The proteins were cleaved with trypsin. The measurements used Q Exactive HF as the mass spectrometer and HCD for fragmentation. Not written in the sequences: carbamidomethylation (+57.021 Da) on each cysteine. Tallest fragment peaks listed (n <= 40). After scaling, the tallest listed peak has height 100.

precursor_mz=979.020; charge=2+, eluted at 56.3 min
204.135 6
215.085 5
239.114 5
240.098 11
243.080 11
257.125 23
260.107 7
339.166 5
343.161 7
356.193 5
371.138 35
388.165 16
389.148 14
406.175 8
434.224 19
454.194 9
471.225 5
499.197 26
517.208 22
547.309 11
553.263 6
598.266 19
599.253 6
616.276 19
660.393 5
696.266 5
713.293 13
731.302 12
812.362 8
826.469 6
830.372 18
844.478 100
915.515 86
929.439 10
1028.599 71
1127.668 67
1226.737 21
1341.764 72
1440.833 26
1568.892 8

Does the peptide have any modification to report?
No reportable modification.

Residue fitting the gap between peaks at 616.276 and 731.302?
The peaks are 115.026 apart, matching aspartate (D) with residue mass 115.027.

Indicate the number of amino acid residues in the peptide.
18 residues in total.

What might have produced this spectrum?
- EMQQVDVVIAPSLLTEGK: 99%

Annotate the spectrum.
844.478 (y8) | 915.515 (y9) | 1341.764 (y13) | 1028.599 (y10) | 1127.668 (y11) | 371.138 (b3-H2O) | 499.197 (b4-H2O) | 1440.833 (y14) | 257.125 (int. QQ) | 517.208 (b4) | 1226.737 (y12) | 598.266 (b5-H2O) | 616.276 (b5) | 434.224 (y4) | 830.372 (b7) | 388.165 (int. MQQ) | 389.148 (b3) | 713.293 (b6-H2O) | 731.302 (b6) | 243.080 (b2-H2O) | 547.309 (y5) | 929.439 (b8) | 812.362 (b7-H2O) | 1568.892 (y15) | 260.107 (int. MQ) | 343.161 (int. QVD) | 204.135 (y2) | 826.469 (y8-H2O) | 599.253 (b5-NH3) | 660.393 (y6) | 356.193 (int. QQV)

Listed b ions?
b3, b4, b5, b6, b7 and b8.